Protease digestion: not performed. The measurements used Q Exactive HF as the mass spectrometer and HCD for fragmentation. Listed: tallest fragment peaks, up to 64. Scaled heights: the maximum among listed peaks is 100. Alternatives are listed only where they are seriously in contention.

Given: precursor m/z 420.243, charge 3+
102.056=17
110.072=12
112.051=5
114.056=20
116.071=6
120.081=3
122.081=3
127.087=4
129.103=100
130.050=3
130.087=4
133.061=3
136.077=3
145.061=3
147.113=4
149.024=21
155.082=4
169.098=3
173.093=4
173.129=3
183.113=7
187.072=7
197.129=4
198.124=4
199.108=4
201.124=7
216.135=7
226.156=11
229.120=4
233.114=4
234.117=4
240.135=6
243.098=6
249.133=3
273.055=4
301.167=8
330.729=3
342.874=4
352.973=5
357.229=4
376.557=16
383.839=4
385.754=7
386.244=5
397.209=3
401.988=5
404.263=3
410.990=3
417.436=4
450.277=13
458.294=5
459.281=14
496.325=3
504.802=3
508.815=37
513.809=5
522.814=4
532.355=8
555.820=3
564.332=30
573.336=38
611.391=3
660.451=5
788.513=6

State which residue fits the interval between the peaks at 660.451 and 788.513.
Between the peaks lies a gap of 128.062, matching glutamine (Q), for which the residue mass is 128.059.

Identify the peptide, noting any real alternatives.
[+42.0106]-AEVEQKKKRT
Estimated probability: 0.99
Could also be: nothing close

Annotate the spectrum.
{"404.263": "y3", "532.355": "y4", "660.451": "y5", "330.729": "y5++", "788.513": "y6", "459.281": "y7++", "508.815": "y8++", "573.336": "y9++", "114.056": "b1", "243.098": "b2", "102.056": "y1-H2O", "385.754": "y6-H2O++", "450.277": "y7-H2O++", "564.332": "y9-H2O++"}

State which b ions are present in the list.
b1 and b2.

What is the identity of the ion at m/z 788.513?
The peak at m/z 788.513 is y6: the last 6 residues (QKKKRT), charge 1+.

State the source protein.
Small ribosomal subunit protein uS19 (RPS15, P62841), residues 2 to 11.